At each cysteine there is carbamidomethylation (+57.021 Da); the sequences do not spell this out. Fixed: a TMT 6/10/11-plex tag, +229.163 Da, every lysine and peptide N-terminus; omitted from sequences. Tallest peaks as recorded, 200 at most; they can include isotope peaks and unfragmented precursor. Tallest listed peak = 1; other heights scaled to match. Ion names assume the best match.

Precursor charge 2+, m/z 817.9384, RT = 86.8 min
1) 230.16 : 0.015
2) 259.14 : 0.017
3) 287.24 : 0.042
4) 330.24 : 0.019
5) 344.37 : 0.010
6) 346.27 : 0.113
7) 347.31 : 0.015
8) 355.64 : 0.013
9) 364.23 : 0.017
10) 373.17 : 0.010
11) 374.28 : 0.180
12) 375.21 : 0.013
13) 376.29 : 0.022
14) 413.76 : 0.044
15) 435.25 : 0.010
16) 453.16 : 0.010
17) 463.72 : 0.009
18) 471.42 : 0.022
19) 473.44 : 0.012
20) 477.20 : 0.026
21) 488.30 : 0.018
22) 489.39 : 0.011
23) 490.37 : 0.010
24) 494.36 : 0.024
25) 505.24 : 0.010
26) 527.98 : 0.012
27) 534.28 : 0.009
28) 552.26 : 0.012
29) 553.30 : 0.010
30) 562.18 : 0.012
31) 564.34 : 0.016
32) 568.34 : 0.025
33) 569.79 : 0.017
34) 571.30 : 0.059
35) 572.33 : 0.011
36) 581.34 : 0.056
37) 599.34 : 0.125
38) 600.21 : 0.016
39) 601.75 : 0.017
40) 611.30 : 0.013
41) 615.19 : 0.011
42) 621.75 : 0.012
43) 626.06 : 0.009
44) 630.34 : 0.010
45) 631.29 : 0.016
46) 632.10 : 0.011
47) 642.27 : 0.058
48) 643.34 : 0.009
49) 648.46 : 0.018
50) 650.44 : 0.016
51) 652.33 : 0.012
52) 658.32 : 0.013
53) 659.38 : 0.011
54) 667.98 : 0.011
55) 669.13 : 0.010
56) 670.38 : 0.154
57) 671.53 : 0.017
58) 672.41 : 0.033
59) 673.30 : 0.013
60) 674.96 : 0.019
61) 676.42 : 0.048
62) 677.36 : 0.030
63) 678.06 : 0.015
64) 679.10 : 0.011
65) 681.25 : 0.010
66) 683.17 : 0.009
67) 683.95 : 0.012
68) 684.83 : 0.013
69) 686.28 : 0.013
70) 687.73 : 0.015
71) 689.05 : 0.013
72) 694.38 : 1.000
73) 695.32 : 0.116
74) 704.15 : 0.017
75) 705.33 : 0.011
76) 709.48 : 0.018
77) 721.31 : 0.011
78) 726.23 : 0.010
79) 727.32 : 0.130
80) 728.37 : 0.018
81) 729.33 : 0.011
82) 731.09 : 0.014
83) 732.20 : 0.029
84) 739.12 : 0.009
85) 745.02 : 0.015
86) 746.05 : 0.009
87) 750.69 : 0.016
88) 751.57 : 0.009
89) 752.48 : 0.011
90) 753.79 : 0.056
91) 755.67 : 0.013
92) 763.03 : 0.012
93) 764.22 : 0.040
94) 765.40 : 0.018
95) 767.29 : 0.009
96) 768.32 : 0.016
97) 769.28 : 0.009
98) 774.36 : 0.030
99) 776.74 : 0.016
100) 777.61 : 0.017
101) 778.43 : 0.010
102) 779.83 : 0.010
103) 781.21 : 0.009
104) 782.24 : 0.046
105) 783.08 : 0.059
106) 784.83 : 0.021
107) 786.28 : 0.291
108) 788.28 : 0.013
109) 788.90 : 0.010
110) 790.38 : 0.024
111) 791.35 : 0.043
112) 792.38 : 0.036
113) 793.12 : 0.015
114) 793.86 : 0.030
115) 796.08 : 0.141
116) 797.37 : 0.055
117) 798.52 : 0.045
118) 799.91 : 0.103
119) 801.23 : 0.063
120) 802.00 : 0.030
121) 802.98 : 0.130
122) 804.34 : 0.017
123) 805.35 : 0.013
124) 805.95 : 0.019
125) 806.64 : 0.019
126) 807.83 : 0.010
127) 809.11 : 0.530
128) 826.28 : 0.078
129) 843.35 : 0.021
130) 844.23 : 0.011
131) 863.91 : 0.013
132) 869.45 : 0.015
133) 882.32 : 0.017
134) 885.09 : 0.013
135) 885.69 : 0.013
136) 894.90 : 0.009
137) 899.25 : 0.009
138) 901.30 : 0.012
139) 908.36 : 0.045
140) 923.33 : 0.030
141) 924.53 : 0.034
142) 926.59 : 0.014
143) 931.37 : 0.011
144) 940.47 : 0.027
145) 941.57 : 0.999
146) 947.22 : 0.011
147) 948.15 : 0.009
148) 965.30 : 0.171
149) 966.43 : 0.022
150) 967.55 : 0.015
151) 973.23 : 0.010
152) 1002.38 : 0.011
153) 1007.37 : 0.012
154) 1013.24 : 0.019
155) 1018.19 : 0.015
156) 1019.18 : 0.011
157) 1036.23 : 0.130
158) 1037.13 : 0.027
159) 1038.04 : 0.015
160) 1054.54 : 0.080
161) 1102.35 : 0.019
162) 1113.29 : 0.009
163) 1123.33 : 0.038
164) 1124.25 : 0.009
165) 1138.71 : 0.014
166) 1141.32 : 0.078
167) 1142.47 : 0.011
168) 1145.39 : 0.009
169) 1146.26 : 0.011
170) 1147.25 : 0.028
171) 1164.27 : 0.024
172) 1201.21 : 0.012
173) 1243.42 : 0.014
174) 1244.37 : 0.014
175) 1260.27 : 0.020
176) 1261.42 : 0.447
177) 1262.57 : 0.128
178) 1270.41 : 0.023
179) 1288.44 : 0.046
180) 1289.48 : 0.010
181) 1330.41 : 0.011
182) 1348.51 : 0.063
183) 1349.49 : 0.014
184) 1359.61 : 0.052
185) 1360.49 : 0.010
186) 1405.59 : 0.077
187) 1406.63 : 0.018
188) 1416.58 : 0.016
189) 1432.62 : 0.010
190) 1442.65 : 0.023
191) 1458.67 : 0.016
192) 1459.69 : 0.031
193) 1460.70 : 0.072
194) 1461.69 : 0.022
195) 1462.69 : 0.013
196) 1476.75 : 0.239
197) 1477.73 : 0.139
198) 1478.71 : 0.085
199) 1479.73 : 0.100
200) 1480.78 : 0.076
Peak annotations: 494.36 y4, 694.38 y6 +LS, 908.36 y8 +VD, 965.30 y9 +G, 1036.23 y10 +A, 1261.42 y12 +PQ, 1348.51 y13 +S, 287.24 b1 +G, 374.28 b2 +S, 599.34 b4 +PQ, 670.38 b5 +A, 727.32 b6 +G, 826.28 b7 +V, 941.57 b8 +D, 1054.54 b9 +L, 1288.44 b11 +SF, 1359.61 b12 +A, 1460.70 b13 +T, 477.20 y4-NH3, 676.42 y6-H2O, 791.35 y7-H2O, 923.33 b8-H2O, 924.53 b8-NH3, 1442.65 b13-H2O, 346.27 a2, 571.30 a4, 642.27 a5, 809.11 p-H2O++, 375.21 b2 13C, 600.21 b4 13C, 671.53 b5 13C, 695.32 y6 13C, 728.37 b6 13C, 966.43 y9 13C, 1037.13 y10 13C, 1262.57 y12 13C, 1289.48 b11 13C, 1349.49 y13 13C, 1360.49 b12 13C, 1461.69 b13 13C
Possible identities:
1) GSPQAGVDLSFATR - firm, 99%
Modifications: only the fixed ones; Precursor error: -0.3 ppm; Share of listed intensity explained: 57%; Species: Homo sapiens

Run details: In terms of species, the sample is from Homo sapiens. Experimental condition: run type: fraction series; material: hiPSC-derived pancreatic endocrine cells and adult pancreatic islets (mixed in TMT pool); extract: basic pH reversed-phase peptide fraction. The proteins underwent trypsin digestion. Spectra were recorded on Orbitrap Fusion using CID fragmentation. Expect fragment mass errors of up to 0.5 m/z.